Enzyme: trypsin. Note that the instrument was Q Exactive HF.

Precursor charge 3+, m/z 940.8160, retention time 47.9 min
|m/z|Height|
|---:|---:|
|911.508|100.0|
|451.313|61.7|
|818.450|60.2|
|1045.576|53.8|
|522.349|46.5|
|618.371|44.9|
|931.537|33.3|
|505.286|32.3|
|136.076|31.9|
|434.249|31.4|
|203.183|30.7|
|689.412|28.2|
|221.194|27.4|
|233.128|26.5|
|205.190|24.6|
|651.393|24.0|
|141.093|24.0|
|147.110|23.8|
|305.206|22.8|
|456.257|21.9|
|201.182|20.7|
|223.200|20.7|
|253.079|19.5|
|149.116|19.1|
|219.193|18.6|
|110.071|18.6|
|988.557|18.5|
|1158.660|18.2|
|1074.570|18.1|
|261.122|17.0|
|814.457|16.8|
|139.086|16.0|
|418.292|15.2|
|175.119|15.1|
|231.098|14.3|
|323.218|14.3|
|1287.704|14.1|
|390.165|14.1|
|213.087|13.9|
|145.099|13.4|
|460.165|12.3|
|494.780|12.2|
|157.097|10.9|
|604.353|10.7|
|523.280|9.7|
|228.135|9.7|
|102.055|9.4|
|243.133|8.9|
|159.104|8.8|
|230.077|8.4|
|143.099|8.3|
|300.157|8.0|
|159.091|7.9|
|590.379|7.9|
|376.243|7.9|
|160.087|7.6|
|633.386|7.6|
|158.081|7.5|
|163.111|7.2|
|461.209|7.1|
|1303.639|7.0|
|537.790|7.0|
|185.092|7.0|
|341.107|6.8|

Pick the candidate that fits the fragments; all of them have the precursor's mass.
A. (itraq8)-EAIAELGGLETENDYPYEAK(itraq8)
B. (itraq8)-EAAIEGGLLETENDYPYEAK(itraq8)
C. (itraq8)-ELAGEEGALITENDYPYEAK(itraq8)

Option A, (itraq8)-EAIAELGGLETENDYPYEAK(itraq8).

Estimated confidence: almost certain, 99%
Ions assigned: imm(E) 102.055, imm(Y) 136.076, ET-H2O internal 213.087, LGG internal 228.135, ND internal 230.077, ET internal 231.098, YP-CO internal 233.128, EL internal 243.133, YP internal 261.122, PYE internal 390.165, b1 434.249, y1 451.313, y5++ 456.257, TEND internal 460.165, b2 505.286, y2 522.349, y6++ 537.790, a3 590.379, b3 618.371, y3-H2O 633.386, y3 651.393, b4 689.412, y4 814.457, b5 818.450, y5 911.508, b6 931.537, b7 988.557, b8 1045.576, y6 1074.570, b9 1158.660, b10 1287.704, y8 1303.639